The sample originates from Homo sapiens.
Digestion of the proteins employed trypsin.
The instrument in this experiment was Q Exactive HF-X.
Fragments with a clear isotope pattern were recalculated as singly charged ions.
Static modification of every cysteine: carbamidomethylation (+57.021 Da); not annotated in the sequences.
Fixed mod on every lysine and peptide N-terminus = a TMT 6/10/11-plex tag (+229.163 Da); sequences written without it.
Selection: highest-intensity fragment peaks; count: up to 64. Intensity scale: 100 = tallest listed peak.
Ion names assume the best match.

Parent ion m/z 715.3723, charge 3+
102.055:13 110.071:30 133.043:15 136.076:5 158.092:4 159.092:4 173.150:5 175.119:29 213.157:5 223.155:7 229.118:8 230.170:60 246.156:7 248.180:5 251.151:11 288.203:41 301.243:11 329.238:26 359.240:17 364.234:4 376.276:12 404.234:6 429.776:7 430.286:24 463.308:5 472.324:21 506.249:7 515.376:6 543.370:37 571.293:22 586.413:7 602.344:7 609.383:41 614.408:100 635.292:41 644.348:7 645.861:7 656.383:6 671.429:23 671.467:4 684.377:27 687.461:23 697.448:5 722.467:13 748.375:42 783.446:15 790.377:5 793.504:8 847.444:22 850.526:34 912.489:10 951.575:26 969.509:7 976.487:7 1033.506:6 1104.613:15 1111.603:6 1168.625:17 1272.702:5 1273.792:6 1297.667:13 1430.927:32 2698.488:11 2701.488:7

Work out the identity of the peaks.
102.06 (imm E), 110.07 (imm H), 133.04 (imm C(cam)), 158.09 (y1-NH3), 175.12 (y1), 230.17 (intact tag), 246.16 (y2), 359.24 (y3), 364.23 (int. LHI), 472.32 (y4), 506.25 (b2), 571.29 (b3-CH4SO), 609.38 (y5), 635.29 (b3), 684.38 (b4-CH4SO), 722.47 (y6), 748.38 (b4), 783.45 (b5-CH4SO), 793.50 (y7), 847.44 (b5), 850.53 (y8), 912.49 (b6-CH4SO), 951.58 (y9), 969.51 (b7-CH4SO), 976.49 (b6), 1033.51 (b7), 1111.60 (y10), 1168.63 (y11), 1297.67 (y12)

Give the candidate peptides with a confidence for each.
{"M(ox)EEIVEGCTGALHILAR": 0.99}

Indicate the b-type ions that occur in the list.
b2, b3, b4, b5, b6 and b7.

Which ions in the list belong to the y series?
y1, y2, y3, y4, y5, y6, y7, y8, y9, y10, y11 and y12.

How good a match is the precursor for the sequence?
m/z (calc) = 715.3729; error = -0.8 ppm.

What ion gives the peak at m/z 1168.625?
The ion at m/z 1168.625 is y11, corresponding to the last 11 residues (GCTGALHILAR), charge 1+.